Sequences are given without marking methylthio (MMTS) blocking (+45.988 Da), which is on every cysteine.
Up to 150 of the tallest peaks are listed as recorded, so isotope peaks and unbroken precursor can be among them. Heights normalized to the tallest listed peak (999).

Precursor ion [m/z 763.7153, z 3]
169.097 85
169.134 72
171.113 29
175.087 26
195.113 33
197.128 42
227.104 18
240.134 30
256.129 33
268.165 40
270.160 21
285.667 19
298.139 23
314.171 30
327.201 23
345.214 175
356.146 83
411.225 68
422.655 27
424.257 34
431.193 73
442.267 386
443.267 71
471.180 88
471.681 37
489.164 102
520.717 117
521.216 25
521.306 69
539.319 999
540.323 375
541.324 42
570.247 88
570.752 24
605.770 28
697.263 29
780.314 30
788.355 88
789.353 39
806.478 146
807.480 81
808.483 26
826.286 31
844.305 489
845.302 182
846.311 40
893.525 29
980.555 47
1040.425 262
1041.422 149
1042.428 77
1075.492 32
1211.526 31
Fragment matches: 345.214 y3; 442.267 y4; 539.319 y5; 270.160 y5 2+; 806.478 y8; 489.164 b4; 844.305 b7; 1040.425 b9; 327.201 y3-H2O; 424.257 y4-H2O; 521.306 y5-H2O; 826.286 b7-H2O; 1075.492 b10-CH4SO; 169.097 int PA; 169.134 int PV-CO; 171.113 int VA; 195.113 int PP; 197.128 int PV; 227.104 int EP; 256.129 int SPA; 268.165 int PAV; 356.146 int EPE; 697.263 int PDEPEE; 443.267 y4 isotope; 540.323 y5 isotope; 541.324 y5 2nd isotope; 807.480 y8 isotope; 808.483 y8 2nd isotope; 845.302 b7 isotope; 846.311 b7 2nd isotope; 1041.422 b9 isotope; 1042.428 b9 2nd isotope
Suggested sequence: M[Oxidation]PDEPEEPVVAVSSPAVPPPTK 90%
PTMs: oxidation on M1 | Chemical formula: C101H161N23O35S | Calculated monoisotopic mass: 2288.1246 Da | Bond coverage: 7 of 21 | Protein match: Bromodomain-containing protein 4 (BRD4, O60885) | Location: 457-478 | Species: Homo sapiens | Order not fixed by the main ion series: M1-E4, P5-E7, P8-V9, V10-S14, P15-V17, P20-K22

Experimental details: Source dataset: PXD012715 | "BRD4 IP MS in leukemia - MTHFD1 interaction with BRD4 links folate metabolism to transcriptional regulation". The sample analysed here came from Homo sapiens. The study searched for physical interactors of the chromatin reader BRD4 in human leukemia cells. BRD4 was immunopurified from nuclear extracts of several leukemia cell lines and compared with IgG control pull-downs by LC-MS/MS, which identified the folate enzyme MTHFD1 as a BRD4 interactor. Recorded for this sample: material: nuclear extract of leukemia cells; treatment: anti-BRD4 pull-down; extract: BRD4 immunopurification, on-bead digest. Peptides were generated by digestion with trypsin. Precursors were fragmented using HCD; instrument: Q Exactive.